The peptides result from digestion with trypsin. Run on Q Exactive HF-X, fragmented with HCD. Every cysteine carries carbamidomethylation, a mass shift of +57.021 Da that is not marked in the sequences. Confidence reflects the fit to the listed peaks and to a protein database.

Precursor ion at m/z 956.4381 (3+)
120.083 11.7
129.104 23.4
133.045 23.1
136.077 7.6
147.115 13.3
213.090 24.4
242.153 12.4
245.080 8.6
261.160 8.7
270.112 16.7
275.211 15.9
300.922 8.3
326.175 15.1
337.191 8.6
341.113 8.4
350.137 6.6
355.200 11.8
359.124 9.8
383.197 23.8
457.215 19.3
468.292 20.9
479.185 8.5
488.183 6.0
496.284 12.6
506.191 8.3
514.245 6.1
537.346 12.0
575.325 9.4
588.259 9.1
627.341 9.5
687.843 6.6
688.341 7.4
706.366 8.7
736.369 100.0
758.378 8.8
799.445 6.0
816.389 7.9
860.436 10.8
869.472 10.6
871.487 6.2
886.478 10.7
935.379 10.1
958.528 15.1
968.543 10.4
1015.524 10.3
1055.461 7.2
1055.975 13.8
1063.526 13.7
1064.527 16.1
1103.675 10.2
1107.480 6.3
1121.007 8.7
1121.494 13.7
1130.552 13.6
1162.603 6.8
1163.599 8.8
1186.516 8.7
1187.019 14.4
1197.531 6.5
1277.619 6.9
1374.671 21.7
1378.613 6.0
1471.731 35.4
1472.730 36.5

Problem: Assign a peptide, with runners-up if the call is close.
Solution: LGPDIMMSFDECPPFDESFDYVKK - almost certain, 99%

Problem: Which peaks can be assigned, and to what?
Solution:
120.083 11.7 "imm(F)"
129.104 23.4 "y1-H2O"
133.045 23.1 "imm(C(cam))"
136.077 7.6 "imm(Y)"
147.115 13.3 "y1"
213.090 24.4 "?"
242.153 12.4 "?"
245.080 8.6 "?"
261.160 8.7 "?"
270.112 16.7 "int(GPD)"
275.211 15.9 "y2"
300.922 8.3 "?"
326.175 15.1 "int(PDI)"
337.191 8.6 "?"
341.113 8.4 "?"
350.137 6.6 "int(SFD)"
355.200 11.8 "a4"
359.124 9.8 "?"
383.197 23.8 "b4"
457.215 19.3 "int(PDIM)"
468.292 20.9 "?"
479.185 8.5 "int(SFDE)"
488.183 6.0 "?"
496.284 12.6 "b5"
506.191 8.3 "?"
514.245 6.1 "?"
537.346 12.0 "y4"
575.325 9.4 "?"
588.259 9.1 "int(PDIMM)"
627.341 9.5 "?"
687.843 6.6 "y11 2+"
688.341 7.4 "y11 2+ iso1"
706.366 8.7 "?"
736.369 100.0 "y12 2+"
758.378 8.8 "?"
799.445 6.0 "y6"
816.389 7.9 "y13 2+"
860.436 10.8 "?"
869.472 10.6 "?"
871.487 6.2 "?"
886.478 10.7 "y7"
935.379 10.1 "?"
958.528 15.1 "?"
968.543 10.4 "?"
1015.524 10.3 "y8"
1055.461 7.2 "?"
1055.975 13.8 "?"
1063.526 13.7 "?"
1064.527 16.1 "?"
1103.675 10.2 "?"
1107.480 6.3 "?"
1121.007 8.7 "?"
1121.494 13.7 "?"
1130.552 13.6 "y9"
1162.603 6.8 "?"
1163.599 8.8 "?"
1186.516 8.7 "y19 2+"
1187.019 14.4 "y19 2+ iso1"
1197.531 6.5 "?"
1277.619 6.9 "y10"
1374.671 21.7 "y11"
1378.613 6.0 "?"
1471.731 35.4 "y12"
1472.730 36.5 "y12 iso1"

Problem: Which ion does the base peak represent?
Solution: It is y12 2+ at m/z 736.369: the last 12 residues (PPFDESFDYVKK), charge 2+.

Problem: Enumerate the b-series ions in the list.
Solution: b4 and b5.

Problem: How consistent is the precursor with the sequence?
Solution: Theoretical m/z 956.4253; mass error +13.4 ppm.